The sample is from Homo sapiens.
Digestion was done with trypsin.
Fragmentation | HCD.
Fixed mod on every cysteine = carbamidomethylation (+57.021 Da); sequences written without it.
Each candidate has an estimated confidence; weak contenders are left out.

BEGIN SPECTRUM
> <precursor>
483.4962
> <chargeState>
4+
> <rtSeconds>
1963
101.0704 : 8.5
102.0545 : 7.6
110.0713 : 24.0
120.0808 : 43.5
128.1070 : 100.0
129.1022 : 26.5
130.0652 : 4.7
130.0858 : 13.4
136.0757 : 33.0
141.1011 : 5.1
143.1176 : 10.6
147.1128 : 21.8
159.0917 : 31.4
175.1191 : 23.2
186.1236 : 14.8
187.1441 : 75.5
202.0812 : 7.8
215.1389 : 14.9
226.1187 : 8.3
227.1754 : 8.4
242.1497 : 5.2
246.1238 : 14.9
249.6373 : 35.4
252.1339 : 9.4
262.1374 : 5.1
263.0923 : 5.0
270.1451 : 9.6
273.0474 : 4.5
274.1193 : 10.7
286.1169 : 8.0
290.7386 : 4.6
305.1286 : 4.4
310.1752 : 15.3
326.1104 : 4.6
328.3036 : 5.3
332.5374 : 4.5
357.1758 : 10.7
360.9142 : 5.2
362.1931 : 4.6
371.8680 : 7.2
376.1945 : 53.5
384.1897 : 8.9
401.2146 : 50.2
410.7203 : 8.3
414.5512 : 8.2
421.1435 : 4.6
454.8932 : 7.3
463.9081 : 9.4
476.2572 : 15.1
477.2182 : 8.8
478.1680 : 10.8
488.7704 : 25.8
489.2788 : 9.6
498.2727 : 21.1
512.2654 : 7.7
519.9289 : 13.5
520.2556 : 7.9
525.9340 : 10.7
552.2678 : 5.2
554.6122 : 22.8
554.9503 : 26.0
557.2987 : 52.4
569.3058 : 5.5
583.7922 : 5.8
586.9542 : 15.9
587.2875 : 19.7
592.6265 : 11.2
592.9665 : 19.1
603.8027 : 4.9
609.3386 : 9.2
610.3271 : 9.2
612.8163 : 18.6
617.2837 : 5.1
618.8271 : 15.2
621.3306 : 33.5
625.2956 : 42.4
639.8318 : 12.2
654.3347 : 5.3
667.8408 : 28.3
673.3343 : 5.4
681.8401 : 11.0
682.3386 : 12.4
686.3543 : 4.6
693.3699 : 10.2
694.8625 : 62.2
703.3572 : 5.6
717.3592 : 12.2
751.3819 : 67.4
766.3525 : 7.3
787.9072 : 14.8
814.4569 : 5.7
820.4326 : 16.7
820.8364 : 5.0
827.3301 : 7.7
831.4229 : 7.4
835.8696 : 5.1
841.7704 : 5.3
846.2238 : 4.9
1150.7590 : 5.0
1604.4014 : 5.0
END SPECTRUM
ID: [Acetyl]-LNSWFQHRPPGAPPER
Match probability: 99%
Alternative assignments: none close
Modified residues: acetylation on the N-terminus; Share of listed intensity explained: 52%; Protein: Mannosyl-oligosaccharide glucosidase (MOGS, Q13724); Location: 281-296; Order not shown by the fragments: P10-G11, P14-E15
Fragment matches:
175.1191 y1+
401.2146 y3+
498.2727 y4+
249.6373 y4++
569.3058 y5+
362.1931 y7++
820.4326 y8+
410.7203 y8++
488.7704 y9++
557.2987 y10++
371.8680 y10+++
621.3306 y11++
414.5512 y11+++
694.8625 y12++
787.9072 y13++
831.4229 y14++
554.6122 y14+++
592.6265 y15+++
270.1451 b2+
357.1758 b3+
681.8401 b11++
454.8932 b11+++
717.3592 b12++
384.1897 y3-NH3+
612.8163 y11-NH3++
686.3543 y12-NH3++
252.1339 b2-H2O+
673.3343 b11-NH3++
128.1070 a1+
242.1497 a2+
202.0812 NS internal
226.1187 PGA internal
246.1238 SW-CO internal
274.1193 SW internal
101.0704 imm. Q
102.0545 imm. E
110.0713 imm. H
120.0808 imm. F
159.0917 imm. W
554.9503 y14+++ M+1
592.9665 y15+++ M+1
682.3386 b11++ M+1